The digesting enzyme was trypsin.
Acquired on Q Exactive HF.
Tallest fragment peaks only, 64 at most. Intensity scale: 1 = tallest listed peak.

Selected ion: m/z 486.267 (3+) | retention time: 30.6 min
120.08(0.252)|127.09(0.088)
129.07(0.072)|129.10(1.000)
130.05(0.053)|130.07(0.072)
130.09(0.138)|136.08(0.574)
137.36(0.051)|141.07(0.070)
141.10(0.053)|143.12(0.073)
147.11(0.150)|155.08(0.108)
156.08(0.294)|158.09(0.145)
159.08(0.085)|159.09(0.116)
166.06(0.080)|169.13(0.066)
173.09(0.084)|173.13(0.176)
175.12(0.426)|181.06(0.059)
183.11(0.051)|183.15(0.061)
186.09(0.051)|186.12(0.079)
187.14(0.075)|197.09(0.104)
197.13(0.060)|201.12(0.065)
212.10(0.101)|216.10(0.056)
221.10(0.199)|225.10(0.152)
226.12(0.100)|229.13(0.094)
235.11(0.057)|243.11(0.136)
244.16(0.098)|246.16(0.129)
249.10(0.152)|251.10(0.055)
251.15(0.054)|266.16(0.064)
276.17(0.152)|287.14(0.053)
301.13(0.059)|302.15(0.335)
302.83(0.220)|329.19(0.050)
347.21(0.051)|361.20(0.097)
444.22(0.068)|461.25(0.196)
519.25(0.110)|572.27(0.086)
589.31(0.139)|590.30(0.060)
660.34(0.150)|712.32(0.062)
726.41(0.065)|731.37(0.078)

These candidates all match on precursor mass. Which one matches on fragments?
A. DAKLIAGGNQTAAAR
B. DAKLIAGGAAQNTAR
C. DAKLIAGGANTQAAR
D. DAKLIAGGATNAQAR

Pick B, DAKLIAGGAAQNTAR.

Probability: 99%
Peak labels: 158.09: y1-NH3, 159.08: a2, 175.12: y1, 186.09: internal-AGG, 229.13: y2-NH3, 246.16: y2, 329.19: y3-H2O, 347.21: y3, 444.22: y4-NH3, 461.25: y4, 589.31: y5, 660.34: y6, 726.41: b8, 731.37: y7